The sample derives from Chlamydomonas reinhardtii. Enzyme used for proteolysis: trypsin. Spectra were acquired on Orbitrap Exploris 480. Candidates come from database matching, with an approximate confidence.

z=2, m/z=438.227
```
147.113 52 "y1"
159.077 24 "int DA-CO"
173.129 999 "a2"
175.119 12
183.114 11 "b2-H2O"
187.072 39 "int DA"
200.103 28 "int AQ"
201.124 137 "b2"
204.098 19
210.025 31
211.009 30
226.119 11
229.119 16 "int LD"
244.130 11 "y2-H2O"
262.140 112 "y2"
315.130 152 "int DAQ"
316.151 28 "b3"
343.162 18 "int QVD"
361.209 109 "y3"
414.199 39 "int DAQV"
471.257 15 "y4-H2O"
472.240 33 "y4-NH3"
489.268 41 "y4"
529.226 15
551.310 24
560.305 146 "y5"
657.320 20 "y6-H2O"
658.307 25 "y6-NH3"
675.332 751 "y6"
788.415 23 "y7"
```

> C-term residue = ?
Lysine, i.e. K.

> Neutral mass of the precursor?
874.439 Da [(m/z − 1.00728) × 2].

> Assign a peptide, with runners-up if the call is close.
SLDAQVDK (confidence 99%)

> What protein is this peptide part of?
ATP synthase subunit b', chloroplastic (ATPF2, A8J785), residues 186 to 193.